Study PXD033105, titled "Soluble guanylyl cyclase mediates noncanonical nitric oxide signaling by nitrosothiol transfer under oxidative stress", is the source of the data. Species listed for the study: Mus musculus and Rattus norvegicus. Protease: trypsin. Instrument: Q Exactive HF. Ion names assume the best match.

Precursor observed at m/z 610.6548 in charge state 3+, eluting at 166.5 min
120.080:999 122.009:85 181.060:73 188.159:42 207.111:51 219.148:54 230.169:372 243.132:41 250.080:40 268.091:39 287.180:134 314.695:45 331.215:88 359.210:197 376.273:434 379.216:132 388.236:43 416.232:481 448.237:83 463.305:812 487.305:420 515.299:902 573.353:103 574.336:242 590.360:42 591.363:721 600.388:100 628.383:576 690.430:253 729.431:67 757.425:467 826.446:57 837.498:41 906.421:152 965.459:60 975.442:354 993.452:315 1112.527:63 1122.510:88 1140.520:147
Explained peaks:
120.080,imm F
230.169,whole tag
243.132,internal IE
287.180,y3-H2O++
331.215,a1
359.210,b1
376.273,y1
388.236,a2
416.232,b2
463.305,y2
487.305,a3
515.299,b3
573.353,y3-H2O
574.336,y3-NH3
591.363,y3
600.388,a4
628.383,b4
690.430,y4
729.431,a5
757.425,b5
837.498,y5
906.421,b6
965.459,a7
975.442,b7-H2O
993.452,b7
1112.527,a8
1122.510,b8-H2O
1140.520,b8
Suggested sequence: (+229.16)-EGVIEC(+45.99)SFVQSK(+229.16)
Confidence: 99%
Mods: a TMT 6/10/11-plex tag on the N-terminus, methylthio (MMTS) blocking on C6 and a TMT 6/10/11-plex tag on K12
Mass error: -2.4 ppm
Intensity explained: 92%
Cleavages seen: 11 of 11
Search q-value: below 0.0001